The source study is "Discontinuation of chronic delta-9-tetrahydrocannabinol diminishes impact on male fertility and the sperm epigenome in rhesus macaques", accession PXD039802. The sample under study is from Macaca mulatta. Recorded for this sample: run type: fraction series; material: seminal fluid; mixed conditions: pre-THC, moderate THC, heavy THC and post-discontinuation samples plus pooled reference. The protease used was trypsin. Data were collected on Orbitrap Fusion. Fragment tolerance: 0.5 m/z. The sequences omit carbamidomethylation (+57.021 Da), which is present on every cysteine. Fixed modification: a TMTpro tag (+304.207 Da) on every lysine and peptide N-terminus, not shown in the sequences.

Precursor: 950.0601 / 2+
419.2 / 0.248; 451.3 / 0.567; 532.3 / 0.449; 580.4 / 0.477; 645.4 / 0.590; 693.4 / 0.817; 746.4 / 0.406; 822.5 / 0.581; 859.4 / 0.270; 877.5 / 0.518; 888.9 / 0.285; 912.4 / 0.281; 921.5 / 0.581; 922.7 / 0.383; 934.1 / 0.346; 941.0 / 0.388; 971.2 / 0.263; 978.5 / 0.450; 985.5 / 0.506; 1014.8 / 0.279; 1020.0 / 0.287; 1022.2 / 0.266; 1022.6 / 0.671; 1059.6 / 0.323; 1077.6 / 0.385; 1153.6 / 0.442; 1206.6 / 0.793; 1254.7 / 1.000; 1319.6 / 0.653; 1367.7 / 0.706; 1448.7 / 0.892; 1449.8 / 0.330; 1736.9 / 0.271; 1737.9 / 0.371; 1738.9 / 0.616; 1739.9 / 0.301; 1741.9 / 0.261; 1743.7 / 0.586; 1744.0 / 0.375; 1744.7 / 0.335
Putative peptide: NILTMTVELEK - 99%
Theoretical neutral mass: 1898.1044 Da; Precursor error: +0.7 ppm; Intensity explained: 68%; Measured neutral mass: 1898.106 Da; Order not shown by the fragments: none
Assignments:
| m/z | ion |
|---|---|
| 419.2 | b1 |
| 451.3 | y1 |
| 532.3 | b2 |
| 580.4 | y2 |
| 645.4 | b3 |
| 693.4 | y3 |
| 746.4 | b4 |
| 822.5 | y4 |
| 859.4 | b5-H2O |
| 877.5 | b5 |
| 921.5 | y5 |
| 941.0 | precursor-H2O++ |
| 978.5 | b6 |
| 1022.6 | y6 |
| 1059.6 | b7-H2O |
| 1077.6 | b7 |
| 1153.6 | y7 |
| 1206.6 | b8 |
| 1254.7 | y8 |
| 1319.6 | b9 |
| 1367.7 | y9 |
| 1448.7 | b10 |
| 1449.8 | b10 isotope |